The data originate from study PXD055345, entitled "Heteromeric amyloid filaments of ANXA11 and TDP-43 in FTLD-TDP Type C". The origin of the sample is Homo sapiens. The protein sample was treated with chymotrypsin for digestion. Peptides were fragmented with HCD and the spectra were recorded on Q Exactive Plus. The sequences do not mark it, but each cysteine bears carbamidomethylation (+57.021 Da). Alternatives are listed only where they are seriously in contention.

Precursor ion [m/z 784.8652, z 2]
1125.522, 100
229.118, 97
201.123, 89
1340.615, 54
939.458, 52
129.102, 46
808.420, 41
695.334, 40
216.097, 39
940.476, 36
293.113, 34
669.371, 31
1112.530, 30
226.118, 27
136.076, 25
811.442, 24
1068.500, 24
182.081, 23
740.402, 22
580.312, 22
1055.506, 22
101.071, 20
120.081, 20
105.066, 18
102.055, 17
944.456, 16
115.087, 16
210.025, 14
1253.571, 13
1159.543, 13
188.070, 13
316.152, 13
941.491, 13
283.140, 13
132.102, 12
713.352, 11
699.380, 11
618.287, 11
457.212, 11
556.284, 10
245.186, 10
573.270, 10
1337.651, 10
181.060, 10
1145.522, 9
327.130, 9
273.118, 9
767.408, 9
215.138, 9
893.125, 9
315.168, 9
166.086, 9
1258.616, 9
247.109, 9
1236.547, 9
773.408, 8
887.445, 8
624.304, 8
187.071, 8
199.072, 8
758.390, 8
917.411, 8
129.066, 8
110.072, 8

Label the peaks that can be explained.
y1 at 182.081, y4 at 580.312, y5 at 695.334, y6 at 808.420, y7 at 939.458, y8 at 1068.500, y9 at 1125.522, y10 at 1253.571, y11 at 1340.615, b2 at 229.118, b3 at 316.152, b10 at 1145.522, b10^2 at 573.270, b11 at 1258.616, y2-H2O at 293.113, y10-NH3 at 1236.547, y10-H2O^2 at 618.287, a2 at 201.123, internal-GE at 187.071, internal-SQ at 216.097, internal-SQG at 273.118, Imm-Q at 101.071, Imm-E at 102.055, Imm-Y at 136.076

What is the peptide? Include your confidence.
VESQGEMIDRIEY
Assignment confidence: confident, 99%
Could also be: nothing close